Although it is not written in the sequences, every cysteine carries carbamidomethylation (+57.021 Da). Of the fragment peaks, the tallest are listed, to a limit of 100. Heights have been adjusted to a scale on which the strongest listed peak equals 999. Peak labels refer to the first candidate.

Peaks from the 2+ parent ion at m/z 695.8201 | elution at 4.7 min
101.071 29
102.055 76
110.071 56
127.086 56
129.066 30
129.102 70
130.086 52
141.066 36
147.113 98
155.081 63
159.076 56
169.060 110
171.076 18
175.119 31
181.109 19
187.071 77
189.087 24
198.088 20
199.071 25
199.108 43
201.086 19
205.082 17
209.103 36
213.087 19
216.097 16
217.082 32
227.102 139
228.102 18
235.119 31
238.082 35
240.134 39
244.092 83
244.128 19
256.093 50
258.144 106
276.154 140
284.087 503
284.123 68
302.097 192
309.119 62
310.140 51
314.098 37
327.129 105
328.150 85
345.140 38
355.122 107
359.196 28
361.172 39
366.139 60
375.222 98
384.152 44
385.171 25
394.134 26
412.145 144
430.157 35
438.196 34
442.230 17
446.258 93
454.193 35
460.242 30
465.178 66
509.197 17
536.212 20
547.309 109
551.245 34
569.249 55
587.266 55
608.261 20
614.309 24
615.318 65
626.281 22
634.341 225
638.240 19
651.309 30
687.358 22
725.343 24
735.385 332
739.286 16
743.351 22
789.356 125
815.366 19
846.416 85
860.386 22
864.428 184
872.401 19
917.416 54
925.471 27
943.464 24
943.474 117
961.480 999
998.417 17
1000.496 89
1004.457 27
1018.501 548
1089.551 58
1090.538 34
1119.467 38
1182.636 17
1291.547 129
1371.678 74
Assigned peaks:
147.11,y1
276.15,y2
375.22,y3
446.26,y4
547.31,y5
634.34,y6
735.39,y7
864.43,y8
961.48,y9
1018.50,y10
187.07,b2
302.10,b3
430.16,b5
129.10,y1-H2O
130.09,y1-NH3
258.14,y2-H2O
846.42,y8-H2O
943.47,y9-H2O
1000.50,y10-H2O
169.06,b2-H2O
284.09,b3-H2O
355.12,b4-H2O
412.15,b5-H2O
509.20,b6-H2O
638.24,b7-H2O
739.29,b8-H2O
102.06,a1
159.08,a2
101.07,int. AG-CO
127.09,int. GP-CO
129.07,int. AG
155.08,int. GP
171.08,int. TS-H2O
189.09,int. TS
199.11,int. PE-CO
227.10,int. PE
244.09,int. GDA
284.12,int. GPE
310.14,int. PET-H2O
328.15,int. PET
361.17,int. TSTA
385.17,int. GPET
587.27,int. PETSTA
Interpretation: EGDAGPETSTAVEK (prob. 0.99)
Formula: C56H91N15O26; Calculated mass: 1389.6260 Da; Precursor mass error: -0.2 ppm; Matched intensity: 72%; Cleavages seen: 12 of 13; Stretches of unproven order: E1-G2

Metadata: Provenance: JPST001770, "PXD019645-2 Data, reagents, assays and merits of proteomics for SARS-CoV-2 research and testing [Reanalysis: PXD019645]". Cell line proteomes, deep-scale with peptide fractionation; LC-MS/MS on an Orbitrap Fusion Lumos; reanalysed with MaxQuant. Peptides were produced with trypsin as the protease. Recorded on Orbitrap Fusion Lumos.